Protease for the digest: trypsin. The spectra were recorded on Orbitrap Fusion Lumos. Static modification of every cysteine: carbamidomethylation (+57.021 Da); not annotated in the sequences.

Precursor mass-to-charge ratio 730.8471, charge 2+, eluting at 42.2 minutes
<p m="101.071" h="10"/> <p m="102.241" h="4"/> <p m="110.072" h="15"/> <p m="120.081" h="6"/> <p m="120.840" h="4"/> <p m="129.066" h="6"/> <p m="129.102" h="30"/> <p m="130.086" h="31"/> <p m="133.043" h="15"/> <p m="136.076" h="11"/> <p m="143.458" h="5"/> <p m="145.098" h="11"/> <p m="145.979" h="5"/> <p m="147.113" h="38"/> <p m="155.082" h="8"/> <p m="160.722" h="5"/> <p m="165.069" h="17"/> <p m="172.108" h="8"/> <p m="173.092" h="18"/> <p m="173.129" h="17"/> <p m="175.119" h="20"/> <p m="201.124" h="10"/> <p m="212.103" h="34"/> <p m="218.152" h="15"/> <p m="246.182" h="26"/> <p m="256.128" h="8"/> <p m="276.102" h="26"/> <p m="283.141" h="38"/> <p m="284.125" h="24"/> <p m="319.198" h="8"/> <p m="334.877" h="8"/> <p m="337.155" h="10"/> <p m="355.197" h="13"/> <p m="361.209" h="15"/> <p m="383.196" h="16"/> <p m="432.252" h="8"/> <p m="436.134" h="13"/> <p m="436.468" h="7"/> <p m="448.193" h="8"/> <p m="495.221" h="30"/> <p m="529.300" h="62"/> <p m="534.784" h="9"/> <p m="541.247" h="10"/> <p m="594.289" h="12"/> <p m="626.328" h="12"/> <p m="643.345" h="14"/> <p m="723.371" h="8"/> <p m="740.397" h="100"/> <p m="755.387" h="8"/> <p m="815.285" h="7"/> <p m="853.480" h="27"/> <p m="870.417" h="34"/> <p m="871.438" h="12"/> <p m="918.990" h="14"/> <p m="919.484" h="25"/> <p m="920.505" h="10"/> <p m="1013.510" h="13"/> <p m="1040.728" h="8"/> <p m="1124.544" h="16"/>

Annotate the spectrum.
147.113 [y1 +K], 246.182 [y2 +V], 361.209 [y3 +D], 432.252 [y4 +A], 529.300 [y5 +P], 643.345 [y6 +N], 740.397 [y7 +P], 853.480 [y8 +L], 1013.510 [y9 +C], 173.092 [b2 +TA], 448.193 [b4 +M(+15.99)Q], 129.102 [y1-18], 130.086 [y1-17], 723.371 [y7-17], 1124.544 [y10-17], 155.082 [b2-18], 256.128 [b3-64], 145.098 [a2], 212.103 [int(PN)], 276.102 [int(M(+15.99)Q)], 283.141 [int(NPA)], 284.125 [int(PAD)], 383.196 [int(PADV)], 436.134 [int(M(+15.99)QC)], 495.221 [int(PNPAD)], 594.289 [int(PNPADV)], 101.071 [imm. Q], 133.043 [imm. C(cam)]

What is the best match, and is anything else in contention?
- TAM(+15.99)QCLPNPADVK (99%)

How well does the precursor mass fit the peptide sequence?
We calculate m/z 730.8472, so the error is -0.2 ppm.

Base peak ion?
The ion y7 accounts for m/z 740.397: the last 7 residues (PNPADVK), charge 1+.

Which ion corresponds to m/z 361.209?
Ion: y3. m/z: 361.209. Corresponds to the last 3 residues (DVK), charge 1+.